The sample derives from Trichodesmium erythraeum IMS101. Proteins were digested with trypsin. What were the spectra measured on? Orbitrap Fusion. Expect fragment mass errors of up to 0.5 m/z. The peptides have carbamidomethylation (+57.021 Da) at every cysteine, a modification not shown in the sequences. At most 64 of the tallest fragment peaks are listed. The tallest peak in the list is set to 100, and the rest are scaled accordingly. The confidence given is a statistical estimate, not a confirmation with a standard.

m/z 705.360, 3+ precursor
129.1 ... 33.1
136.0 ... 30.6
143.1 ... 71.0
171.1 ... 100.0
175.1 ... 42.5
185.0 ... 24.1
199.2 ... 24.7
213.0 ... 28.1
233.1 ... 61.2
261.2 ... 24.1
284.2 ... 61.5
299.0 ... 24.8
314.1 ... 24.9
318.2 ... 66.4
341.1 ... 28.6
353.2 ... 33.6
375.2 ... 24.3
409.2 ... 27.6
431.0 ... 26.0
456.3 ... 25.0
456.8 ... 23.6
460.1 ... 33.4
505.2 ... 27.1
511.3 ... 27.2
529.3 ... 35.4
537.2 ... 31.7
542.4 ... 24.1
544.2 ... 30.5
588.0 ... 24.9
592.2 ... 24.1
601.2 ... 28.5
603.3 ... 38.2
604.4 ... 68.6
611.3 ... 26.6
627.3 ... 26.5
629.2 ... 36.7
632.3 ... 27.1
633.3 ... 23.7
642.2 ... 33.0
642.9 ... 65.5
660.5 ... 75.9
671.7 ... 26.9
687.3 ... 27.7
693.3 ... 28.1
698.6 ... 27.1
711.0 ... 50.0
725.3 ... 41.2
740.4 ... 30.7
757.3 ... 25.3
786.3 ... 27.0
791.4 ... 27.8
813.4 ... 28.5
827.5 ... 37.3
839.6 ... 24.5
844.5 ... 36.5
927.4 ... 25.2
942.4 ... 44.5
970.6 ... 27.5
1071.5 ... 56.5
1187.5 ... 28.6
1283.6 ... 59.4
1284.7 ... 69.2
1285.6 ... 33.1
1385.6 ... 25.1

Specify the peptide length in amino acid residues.
Number of residues: 19.

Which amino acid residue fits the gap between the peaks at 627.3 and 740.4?
Measured gap 113.1 versus residue mass 113.1: a match to leucine or isoleucine (L/I).

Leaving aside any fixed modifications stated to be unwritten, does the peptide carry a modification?
No modifications to list.

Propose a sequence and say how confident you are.
AVFLGIETPDEDSLELTHK, 99%

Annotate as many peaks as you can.
- b2, 171.1
- a2, 143.1
- b3, 318.2
- y2, 284.2
- y11, 1283.6
- y9, 1071.5
- y8, 942.4
- y7, 827.5
- y1-H2O, 129.1
- y11++, 642.2
- y6, 740.4
- b8-H2O, 813.4
- b6, 601.2
- y12++, 693.3
- y13+++, 505.2
- y5, 627.3
- y13++, 757.3
- y5++, 314.1

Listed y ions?
y2, y5, y6, y7, y8, y9, y11, y12 and y13.

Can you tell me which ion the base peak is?
m/z 171.1 is due to b2, that is, the first 2 residues (AV), charge 1+.

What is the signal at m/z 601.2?
The peak at m/z 601.2 belongs to b6, i.e. the first 6 residues (AVFLGI), charge 1+.